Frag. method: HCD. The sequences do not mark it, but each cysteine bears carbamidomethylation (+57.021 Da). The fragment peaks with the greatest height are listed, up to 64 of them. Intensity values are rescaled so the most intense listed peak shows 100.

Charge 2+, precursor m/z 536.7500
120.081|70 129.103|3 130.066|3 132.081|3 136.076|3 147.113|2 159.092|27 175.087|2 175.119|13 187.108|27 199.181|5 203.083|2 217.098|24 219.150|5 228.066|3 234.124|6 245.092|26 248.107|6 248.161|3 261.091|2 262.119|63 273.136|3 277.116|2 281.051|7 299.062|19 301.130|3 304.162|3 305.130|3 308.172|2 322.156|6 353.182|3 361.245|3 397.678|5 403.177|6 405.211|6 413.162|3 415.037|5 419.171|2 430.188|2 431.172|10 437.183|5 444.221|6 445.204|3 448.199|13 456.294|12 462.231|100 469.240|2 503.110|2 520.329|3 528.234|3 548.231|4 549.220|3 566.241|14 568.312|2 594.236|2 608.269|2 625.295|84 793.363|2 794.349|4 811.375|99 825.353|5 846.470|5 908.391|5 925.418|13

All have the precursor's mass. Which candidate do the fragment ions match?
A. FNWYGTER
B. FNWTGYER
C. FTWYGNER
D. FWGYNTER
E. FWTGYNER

A, which is FNWYGTER. Count of matched b and y ions: 9 for A, 7 for B, 3 for C, 4 for D and 3 for E.

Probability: 0.90
Peak labels: {"175.119": "y1 +R", "304.162": "y2 +E", "405.211": "y3 +T", "462.231": "y4 +G", "625.295": "y5 +Y", "811.375": "y6 +W", "925.418": "y7 +N", "262.119": "b2 +FN", "448.199": "b3 +W", "444.221": "y4-H2O", "445.204": "y4-NH3", "608.269": "y5-NH3", "793.363": "y6-H2O", "794.349": "y6-NH3", "397.678": "y6-NH3^2", "908.391": "y7-NH3", "245.092": "b2-NH3", "430.188": "b3-H2O", "431.172": "b3-NH3", "594.236": "b4-NH3", "234.124": "a2", "528.234": "prec-NH3^2", "273.136": "int. NW-CO", "301.130": "int. NW", "120.081": "imm. F", "136.076": "imm. Y", "159.092": "imm. W"}